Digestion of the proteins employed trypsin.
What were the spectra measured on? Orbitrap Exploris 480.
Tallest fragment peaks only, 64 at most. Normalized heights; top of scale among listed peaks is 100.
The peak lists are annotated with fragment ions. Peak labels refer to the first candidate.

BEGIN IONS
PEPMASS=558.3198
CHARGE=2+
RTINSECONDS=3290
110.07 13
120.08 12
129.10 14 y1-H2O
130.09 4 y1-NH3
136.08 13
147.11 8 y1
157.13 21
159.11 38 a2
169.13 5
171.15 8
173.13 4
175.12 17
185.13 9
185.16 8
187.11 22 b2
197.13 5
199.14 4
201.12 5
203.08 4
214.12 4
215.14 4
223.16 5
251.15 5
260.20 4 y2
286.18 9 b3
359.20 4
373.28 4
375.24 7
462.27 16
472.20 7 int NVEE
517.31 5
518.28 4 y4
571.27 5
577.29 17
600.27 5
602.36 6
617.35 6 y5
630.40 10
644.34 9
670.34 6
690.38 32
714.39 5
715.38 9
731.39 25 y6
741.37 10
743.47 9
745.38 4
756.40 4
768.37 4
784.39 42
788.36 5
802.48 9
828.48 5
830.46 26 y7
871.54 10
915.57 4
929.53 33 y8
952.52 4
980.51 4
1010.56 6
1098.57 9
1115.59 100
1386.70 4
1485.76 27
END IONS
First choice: SVVVNVEEIK - very high, 99%
Modified residues: none
Calculated monoisotopic mass: 1114.6234 Da
Precursor error: +1.5 ppm
Intensity explained: 27%
Bond coverage: 7 of 9
Neutral mass: 1114.625 Da
Stretches of unproven order: S1-V2
Apparently also in the isolation window: AIVDRDNPVIDSVTR/3 at m/z 557.30, with y1 175.12, b2 185.13, y3 375.24, y4 462.27, y5 577.29, y6 690.38, b7 784.39, b9 980.51, y12 1386.70, y13 1485.76